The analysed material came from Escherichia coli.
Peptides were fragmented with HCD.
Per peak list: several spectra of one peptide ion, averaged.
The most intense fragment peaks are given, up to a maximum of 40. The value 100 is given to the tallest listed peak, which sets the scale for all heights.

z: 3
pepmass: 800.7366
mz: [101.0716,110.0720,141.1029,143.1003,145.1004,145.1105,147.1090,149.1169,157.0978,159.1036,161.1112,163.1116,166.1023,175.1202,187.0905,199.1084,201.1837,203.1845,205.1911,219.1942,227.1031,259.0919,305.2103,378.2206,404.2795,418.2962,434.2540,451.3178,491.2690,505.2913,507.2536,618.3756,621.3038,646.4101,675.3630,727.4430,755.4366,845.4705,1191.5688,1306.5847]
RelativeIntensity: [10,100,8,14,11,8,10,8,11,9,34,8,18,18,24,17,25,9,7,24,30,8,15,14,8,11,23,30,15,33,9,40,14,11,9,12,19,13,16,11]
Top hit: [iTRAQ8plex]-EALHPEIDGC[Carbamidomethyl]EGILNAMAR (confident, 99%)
PTMs: an iTRAQ 8-plex tag on the N-terminus and carbamidomethylation on C10
Elemental formula: C94[13C]7H166N29[15N]O33S2
Theoretical neutral mass: 2399.1880 Da
Cleavages seen: 10 of 18
From protein: D-mannonate oxidoreductase (uxuB, P39160)
Protein positions: 99-117
Protein's organism: Escherichia coli
Fragment assignments: y1 175.12, y6 675.36, y8 845.47, y11 1191.57, y12 1306.58, b1 434.25, b2 505.29, b3 618.38, b4 755.44, b4++ 378.22, b6++ 491.27, a4 727.44, int. PE-CO 199.11, int. PE 227.10, H immonium 110.07, cleaved tag 305.21